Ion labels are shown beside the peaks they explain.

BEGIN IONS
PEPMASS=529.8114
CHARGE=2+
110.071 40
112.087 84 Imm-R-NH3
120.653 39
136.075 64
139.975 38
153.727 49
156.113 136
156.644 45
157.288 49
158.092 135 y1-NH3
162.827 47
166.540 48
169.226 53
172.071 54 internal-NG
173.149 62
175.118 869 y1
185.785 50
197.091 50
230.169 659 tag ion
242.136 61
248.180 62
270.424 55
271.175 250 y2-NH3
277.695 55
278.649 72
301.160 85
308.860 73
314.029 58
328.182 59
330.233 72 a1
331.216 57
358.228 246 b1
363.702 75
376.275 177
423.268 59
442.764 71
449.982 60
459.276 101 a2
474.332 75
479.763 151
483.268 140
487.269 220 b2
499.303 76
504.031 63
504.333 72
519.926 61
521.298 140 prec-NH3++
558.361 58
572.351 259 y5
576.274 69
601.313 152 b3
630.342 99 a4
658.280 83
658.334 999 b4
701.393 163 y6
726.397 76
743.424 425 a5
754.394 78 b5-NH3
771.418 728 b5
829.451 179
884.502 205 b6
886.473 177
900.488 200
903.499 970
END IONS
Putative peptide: [+229.1629]-QENGILR (75%); [+229.1629]-QENGLLR (20%)
Leucine and isoleucine cannot be told apart here.
Measured neutral mass: 1057.608 Da

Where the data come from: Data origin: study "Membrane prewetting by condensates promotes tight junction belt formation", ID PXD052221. The specimen is from Canis lupus familiaris. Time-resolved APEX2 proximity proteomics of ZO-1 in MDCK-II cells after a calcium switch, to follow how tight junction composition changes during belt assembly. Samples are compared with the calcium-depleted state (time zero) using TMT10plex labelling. Sample details: strain: MDCK-II. Peptides were generated by digestion with trypsin. Recorded on Orbitrap Fusion Lumos.